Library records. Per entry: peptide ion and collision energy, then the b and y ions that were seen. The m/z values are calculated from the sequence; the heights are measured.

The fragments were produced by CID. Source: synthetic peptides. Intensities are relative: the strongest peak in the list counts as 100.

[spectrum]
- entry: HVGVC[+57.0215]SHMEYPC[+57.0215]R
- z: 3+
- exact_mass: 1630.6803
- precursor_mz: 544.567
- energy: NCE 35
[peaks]
175.119	1% (y1)
237.135	13% (b2)
277.131	3% (b5++)
335.150	1% (y2)
389.177	15% (b7++)
428.178	2% (y6++)
432.202	11% (y3)
454.697	7% (b8++)
496.707	6% (y7++)
519.218	14% (b9++)
553.255	1% (b5)
595.266	11% (y4)
600.750	4% (b10++)
620.239	4% (y9++)
640.287	7% (b6)
669.773	3% (y10++)
698.284	100% (y11++)
724.308	14% (y5)
729.292	3% (b12++)
747.818	31% (y12++)
777.346	5% (b7)
855.349	11% (y6)
992.408	1% (y7)

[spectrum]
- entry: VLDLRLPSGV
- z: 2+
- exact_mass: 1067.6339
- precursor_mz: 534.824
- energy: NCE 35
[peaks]
175.108	4% (y2)
213.160	26% (b2)
328.187	15% (b3)
355.732	4% (b6++)
359.193	33% (y4)
404.258	7% (b7++)
428.748	11% (y8++)
441.271	19% (b4)
447.774	15% (b8++)
472.277	22% (y5)
476.285	78% (b9++)
485.290	70% (y9++)
597.372	26% (b5)
628.378	19% (y6)
710.456	41% (b6)
741.462	19% (y7)
856.489	100% (y8)
894.541	7% (b8)
951.562	7% (b9)
969.573	7% (y9)

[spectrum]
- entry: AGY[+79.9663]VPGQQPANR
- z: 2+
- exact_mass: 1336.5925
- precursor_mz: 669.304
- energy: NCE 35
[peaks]
372.096	26% (b3)
434.225	4% (y8++)
457.252	27% (y4)
471.164	50% (b4)
483.759	2% (y9++)
568.217	3% (b5)
585.310	10% (y5)
605.274	1% (y10++)
625.238	2% (b6)
713.369	1% (y6)
753.297	9% (b7)
770.390	3% (y7)
867.443	100% (y8)
881.355	23% (b8)
966.512	7% (y9)
1163.488	2% (b11)

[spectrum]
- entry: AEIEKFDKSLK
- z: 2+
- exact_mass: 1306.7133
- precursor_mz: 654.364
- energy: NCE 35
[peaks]
201.087	9% (b2)
260.197	5% (y2)
286.158	2% (b5++)
314.171	9% (b3)
347.229	21% (y3)
433.261	9% (y7++)
443.214	12% (b4)
475.324	50% (y4)
481.253	3% (b8++)
497.782	9% (y8++)
524.769	4% (b9++)
554.324	100% (y9++)
571.309	4% (b5)
581.311	14% (b10++)
590.351	44% (y5)
618.845	6% (y10++)
718.377	12% (b6)
737.419	52% (y6)
833.404	61% (b7)
865.514	40% (y7)
961.499	19% (b8)
994.557	27% (y8)
1048.531	3% (b9)
1107.641	11% (y9)
1161.615	26% (b10)